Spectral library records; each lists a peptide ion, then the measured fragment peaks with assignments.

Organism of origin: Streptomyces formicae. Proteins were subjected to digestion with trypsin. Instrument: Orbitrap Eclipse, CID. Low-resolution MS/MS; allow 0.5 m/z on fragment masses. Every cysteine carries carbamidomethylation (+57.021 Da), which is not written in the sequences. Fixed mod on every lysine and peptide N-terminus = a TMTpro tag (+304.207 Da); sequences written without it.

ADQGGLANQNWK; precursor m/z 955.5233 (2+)
- [376.28,169] b1
- [451.35,386] y1
- [491.21,745] b2
- [619.37,297] b3
- [637.41,410] y2
- [676.32,182] b4
- [733.18,94]
- [733.53,90] b5 or y3-H2O
- [751.43,464] y3
- [818.46,108] a6
- [846.45,429] b6
- [855.31,159]
- [862.48,135] y4-NH3
- [879.54,298] y4
- [907.68,109]
- [911.42,86]
- [917.47,465] b7
- [918.51,87] b7 isotope
- [920.37,152]
- [923.81,127]
- [924.98,109]
- [932.95,242]
- [934.05,162]
- [934.69,94]
- [937.50,567]
- [938.01,293]
- [938.48,378]
- [939.02,109]
- [947.01,191]
- [993.56,420] y5
- [1031.56,395] b8
- [1064.56,537] y6
- [1065.49,93] y6 isotope
- [1159.57,318] b9
- [1160.48,94] b9 isotope
- [1177.56,143] y7
- [1234.67,198] y8
- [1273.62,554] b10
- [1274.58,213] b10 isotope
- [1291.68,454] y9
- [1385.60,90]
- [1402.71,585] y10-NH3
- [1419.77,1000] y10
- [1420.77,131] y10 isotope
- [1431.78,114]
- [1459.71,695] b11
- [1460.58,176] b11 isotope
- [1534.77,344] y11
- [1605.73,108]
- [1680.85,242]
- [1732.85,148]
- [1734.75,89]
- [1735.81,124]
- [1736.80,90]
- [1737.76,85]
- [1748.81,157]
- [1749.84,709]
- [1750.89,281]
- [1751.84,287]
- [1752.87,682]
- [1753.86,506]
- [1754.84,726]
- [1755.90,395]
- [1756.84,112]
Match probability: 99%

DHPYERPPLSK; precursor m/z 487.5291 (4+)
- [265.07,12]
- [279.13,25] b2++
- [337.63,14]
- [338.22,19]
- [395.23,11]
- [420.21,44] b1
- [428.22,11]
- [464.43,1000] y9+++
- [466.55,11]
- [471.21,11]
- [471.59,30]
- [471.97,13]
- [505.60,12]
- [509.94,15]
- [529.34,15]
- [538.31,16]
- [539.30,45] b2-H2O
- [540.26,11] b2-H2O isotope
- [547.36,12]
- [557.31,203] b2
- [558.25,51] b2 isotope
- [565.82,50] y7++
- [566.37,26]
- [596.39,27]
- [597.08,22]
- [597.47,20]
- [597.98,39]
- [598.45,39]
- [604.41,10]
- [647.39,31] y8++
- [647.93,22]
- [695.83,58] y9++
- [696.34,52]
- [696.87,15]
- [788.38,15]
Match probability: 99%

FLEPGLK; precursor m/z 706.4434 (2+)
- [305.21,41]
- [451.30,709] y1
- [452.29,180] b1
- [453.31,40] b1 isotope
- [548.29,122] b2-NH3
- [559.45,109]
- [564.42,75] y2
- [565.35,178] b2
- [584.30,101]
- [585.35,352]
- [592.85,56]
- [597.80,65]
- [605.32,66]
- [626.25,55]
- [637.46,310]
- [638.32,45]
- [656.40,171]
- [656.99,139]
- [670.72,55]
- [671.27,95]
- [671.65,134]
- [678.28,72]
- [679.45,62]
- [680.13,610]
- [680.66,193]
- [684.98,46]
- [688.44,1000]
- [689.43,71]
- [690.46,48]
- [694.50,760] b3
- [695.14,240]
- [697.49,198] p-H2O++
- [718.52,542] y4
- [719.55,43] y4 isotope
- [720.68,50]
- [731.78,96]
- [732.35,75]
- [738.49,68]
- [740.88,327]
- [741.37,214]
- [824.93,253]
- [825.42,161]
- [829.53,45] y5-H2O
- [833.40,40]
- [833.89,163]
- [834.41,119]
- [835.46,57]
- [847.48,78] y5
- [848.46,63] b5
- [960.57,110] y6
- [961.37,57] y6 isotope
- [961.74,42]
- [1031.51,88]
- [1083.53,63]
- [1107.70,50]
- [1182.71,43]
- [1194.62,45]
- [1251.70,311]
- [1252.74,91]
- [1253.74,109]
- [1254.77,296]
- [1255.75,100]
- [1256.80,87]
- [1257.74,66]
Match probability: 99%

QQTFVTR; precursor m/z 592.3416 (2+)
- [175.15,58] y1
- [230.22,42]
- [259.10,83] y2-NH3
- [276.15,31] y2
- [322.68,57]
- [358.19,48] y3-NH3
- [375.23,47] y3
- [396.21,109]
- [405.27,52] a1
- [433.28,156] b1
- [505.30,81] y4-NH3
- [522.27,63] y4
- [539.74,81]
- [557.20,70]
- [557.63,69]
- [560.11,85]
- [561.24,205] b2
- [562.25,47] b2 isotope
- [565.90,110]
- [566.27,111]
- [570.28,266]
- [571.20,159]
- [571.97,34]
- [574.37,246]
- [574.92,63]
- [577.35,50]
- [580.26,58]
- [583.32,426] p-H2O++
- [583.85,234]
- [584.51,40]
- [623.29,78] y5
- [644.41,71] b3-H2O
- [662.37,123] b3
- [667.87,36]
- [699.97,54]
- [751.45,202] y6
- [809.43,319] b4
- [810.39,38] b4 isotope
- [879.48,80]
- [908.49,417] b5
- [951.42,47]
- [952.39,48]
- [954.50,165]
- [965.51,42]
- [1005.49,33]
- [1008.46,32]
- [1009.48,299] b6
- [1010.50,41] b6 isotope
- [1011.55,33]
- [1022.55,351]
- [1023.12,47]
- [1023.55,1000]
- [1024.52,484]
- [1025.56,574]
- [1026.56,945]
- [1027.52,623]
- [1028.51,588]
- [1029.53,612]
- [1030.42,66]
- [1052.51,53]
- [1053.54,47]
- [1054.56,63]
- [1055.52,44]
- [1057.53,48]
Match probability: 99%

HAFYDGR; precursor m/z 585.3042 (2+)
- [232.11,413] y2
- [305.31,21]
- [322.21,21]
- [347.10,55] y3
- [364.21,35]
- [378.30,104]
- [399.23,29]
- [425.76,36]
- [434.80,27]
- [442.32,58] b1
- [451.38,43]
- [483.16,36]
- [496.31,22]
- [511.73,38]
- [513.31,51] b2
- [522.38,41]
- [532.90,56]
- [541.29,35]
- [547.20,34]
- [549.13,34]
- [550.23,446]
- [553.35,99]
- [554.38,69]
- [554.84,57]
- [555.36,56]
- [559.01,187]
- [560.65,57]
- [564.45,38]
- [567.39,280]
- [568.20,51]
- [570.79,44]
- [576.34,333] p-H2O++
- [576.87,92]
- [603.30,21]
- [603.76,27]
- [623.32,73]
- [629.73,24]
- [630.43,21]
- [657.25,26] y5
- [660.39,46] b3
- [716.91,34]
- [726.46,50]
- [726.99,35]
- [727.48,42]
- [728.26,135] y6
- [735.43,95]
- [736.08,73]
- [736.60,32]
- [791.97,49]
- [792.43,37]
- [823.43,82] b4
- [841.49,50]
- [938.56,1000] b5
- [939.48,59] b5 isotope
- [940.33,25]
- [995.48,58] b6
- [1008.54,54]
- [1009.50,102]
- [1010.45,42]
- [1011.49,41]
- [1012.50,84]
- [1013.53,91]
- [1014.50,93]
- [1015.51,63]
Match probability: 99%

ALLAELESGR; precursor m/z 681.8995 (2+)
- [302.16,68] y3-NH3
- [319.18,392] y3
- [348.26,67] a1
- [376.26,362] b1
- [401.69,60]
- [451.29,86]
- [489.35,468] b2
- [531.83,77]
- [561.30,579] y5
- [593.37,60]
- [593.85,64]
- [602.40,259] b3
- [608.14,54]
- [609.51,70]
- [610.05,70]
- [615.38,97]
- [621.42,61]
- [625.40,101]
- [625.88,213]
- [626.40,133]
- [645.13,55]
- [655.31,111] b4-H2O
- [655.75,137]
- [660.75,105]
- [664.23,101]
- [666.74,76]
- [672.75,234] p-H2O++
- [673.09,122]
- [673.46,257] b4
- [690.35,94] y6
- [718.89,77]
- [726.29,54]
- [738.97,78]
- [761.37,206] y7
- [802.49,750] b5
- [821.44,102]
- [857.43,67] y8-NH3
- [863.24,76]
- [874.46,302] y8
- [875.38,60] y8 isotope
- [886.89,105]
- [887.36,100]
- [915.58,179] b6
- [977.41,70]
- [987.48,438] y9
- [988.35,78] y9 isotope
- [1044.58,688] b7
- [1045.42,142] b7 isotope
- [1058.40,68]
- [1058.70,56]
- [1131.56,125] b8
- [1133.65,216]
- [1170.59,80] b9-H2O
- [1188.63,66] b9
- [1201.64,327]
- [1202.66,1000]
- [1203.60,507]
- [1204.60,455]
- [1205.62,766]
- [1206.60,654]
- [1207.66,877]
- [1208.61,674]
- [1209.57,130]
- [1231.68,60]
Match probability: 99%